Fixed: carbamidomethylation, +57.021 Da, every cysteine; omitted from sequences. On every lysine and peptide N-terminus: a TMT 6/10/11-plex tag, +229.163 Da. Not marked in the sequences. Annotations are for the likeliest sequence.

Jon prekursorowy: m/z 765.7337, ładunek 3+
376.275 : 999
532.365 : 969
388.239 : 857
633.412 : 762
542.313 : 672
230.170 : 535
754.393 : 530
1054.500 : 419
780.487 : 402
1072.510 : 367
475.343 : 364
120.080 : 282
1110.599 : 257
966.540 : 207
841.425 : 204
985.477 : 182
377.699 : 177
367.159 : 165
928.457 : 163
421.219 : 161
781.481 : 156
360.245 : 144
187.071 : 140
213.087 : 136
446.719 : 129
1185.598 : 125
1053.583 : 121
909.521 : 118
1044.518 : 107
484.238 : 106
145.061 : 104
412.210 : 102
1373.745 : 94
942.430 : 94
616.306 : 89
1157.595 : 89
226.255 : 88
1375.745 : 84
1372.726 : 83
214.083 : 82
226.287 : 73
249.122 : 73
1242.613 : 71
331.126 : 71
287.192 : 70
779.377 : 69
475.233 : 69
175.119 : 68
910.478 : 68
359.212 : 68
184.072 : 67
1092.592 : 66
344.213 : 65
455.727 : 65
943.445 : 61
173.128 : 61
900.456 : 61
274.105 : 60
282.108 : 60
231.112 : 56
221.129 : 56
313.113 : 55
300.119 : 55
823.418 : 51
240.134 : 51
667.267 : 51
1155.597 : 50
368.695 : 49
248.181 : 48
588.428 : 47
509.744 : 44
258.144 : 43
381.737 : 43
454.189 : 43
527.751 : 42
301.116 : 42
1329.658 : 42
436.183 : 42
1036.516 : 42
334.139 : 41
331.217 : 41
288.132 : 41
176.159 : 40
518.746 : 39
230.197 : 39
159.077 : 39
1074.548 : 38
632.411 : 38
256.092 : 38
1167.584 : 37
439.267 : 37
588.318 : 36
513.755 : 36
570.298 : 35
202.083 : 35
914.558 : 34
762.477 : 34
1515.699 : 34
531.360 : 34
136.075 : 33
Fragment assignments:
y1 +K 376.275
y2 +V 475.343
y3 +G 532.365
y4 +T 633.412
y5 +F 780.487
y6 +E 909.521
y7 +G 966.540
y8 +S 1053.583
y9 +G 1110.599
b1 +G 287.192
b2 +T 388.239
b4 +PG 542.313
b6 +PD 754.393
b7 +S 841.425
b8 +S 928.457
b9 +G 985.477
b10 +S 1072.510
b11 +L 1185.598
b12 +G 1242.613
b13 +S 1329.658
b15 +GE 1515.699
y5-H2O 762.477
y5-H2O^2+ 381.737
y9-H2O 1092.592
b7-H2O 823.418
b10-H2O 1054.500
b11-H2O 1167.584
a2 360.245
a8 900.456
a10 1044.518
a11 1157.595
int. SG 145.061
int. TG 159.077
int. GSG-H2O 184.072
int. GE 187.071
int. GSG 202.083
int. PD 213.087
int. FT-CO 221.129
int. FT-H2O 231.112
int. GSL-H2O 240.134
int. FT 249.122
int. SGE-H2O 256.092
int. GSL 258.144
int. SGE 274.105
int. PDS-H2O 282.108
int. PDS 300.119
int. GSGE 331.126
int. GEF 334.139
int. PGPD 367.159
immonium F 120.080
whole tag 230.170
Candidates:
- GTPGPDSSGSLGSGEFTGVK - 0.99
PTMs: only the fixed ones; Formula: C93[13C]8H161N23[15N]2O35; Calculated monoisotopic mass: 2294.1796 Da; Explained intensity: 77%; Backbone bonds with an ion: 17 of 19; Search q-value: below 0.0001; Protein: Epidermal growth factor receptor substrate 15-like 1 (EPS15L1, Q9UBC2); Protein positions: 365-384; Protein's organism: Homo sapiens; Neutral mass: 2294.179 Da; Order taken from the database: P3-G4, P5-D6

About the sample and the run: The sample comes from Homo sapiens. Recorded for this sample: strain: SaOS-2; material: osteosarcoma cells; tmt mix: MST4 overexpression and empty vector control, three replicates each. Protease: trypsin. Instrument: Orbitrap Fusion, HCD.